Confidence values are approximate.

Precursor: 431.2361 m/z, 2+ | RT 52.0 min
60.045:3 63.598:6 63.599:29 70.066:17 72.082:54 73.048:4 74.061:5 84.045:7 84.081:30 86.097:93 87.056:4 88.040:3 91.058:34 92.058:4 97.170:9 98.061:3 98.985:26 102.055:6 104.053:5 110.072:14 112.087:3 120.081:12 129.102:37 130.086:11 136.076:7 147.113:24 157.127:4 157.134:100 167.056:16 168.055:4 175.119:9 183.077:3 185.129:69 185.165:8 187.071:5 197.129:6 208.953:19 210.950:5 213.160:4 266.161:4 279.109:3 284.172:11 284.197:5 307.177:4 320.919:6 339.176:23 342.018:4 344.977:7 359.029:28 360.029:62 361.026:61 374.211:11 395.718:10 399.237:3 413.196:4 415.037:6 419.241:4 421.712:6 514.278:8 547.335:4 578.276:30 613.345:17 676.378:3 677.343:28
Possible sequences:
#1 ALVFM(+15.99)HK, probability 0.98
Intensity explained: 57%
Cleavages seen: 5 of 6
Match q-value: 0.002
Protein: Pre-mRNA-splicing factor syf1 homolog (fand, A1Z9G2)
Peak identities:
m/z 147.113: y1
m/z 284.172: y2
m/z 578.276: y4
m/z 677.343: y5
m/z 339.176: y5(2+)
m/z 395.718: y6(2+)
m/z 185.129: b2
m/z 284.197: b3
m/z 129.102: y1-H2O
m/z 130.086: y1-NH3
m/z 266.161: y2-H2O
m/z 413.196: y3-H2O
m/z 514.278: y4-CH4SO
m/z 613.345: y5-CH4SO
m/z 307.177: y5-CH4SO(2+)
m/z 157.134: a2
m/z 399.237: prec-CH4SO(2+)
m/z 185.165: int(LV-CO)
m/z 213.160: int(LV)
m/z 72.082: immonium V
m/z 84.081: immonium K-NH3
m/z 86.097: immonium L/I
m/z 104.053: immonium M
m/z 110.072: immonium H
m/z 120.081: immonium F

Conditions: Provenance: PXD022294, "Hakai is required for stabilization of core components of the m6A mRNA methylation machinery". Organism(s): Drosophila melanogaster. Recorded for this sample: strain: S2R+; material: cells; genotype: control knockdown (lacZ dsRNA). Protease for the digest: trypsin. Fragment spectra were generated by HCD and measured on Q Exactive Plus.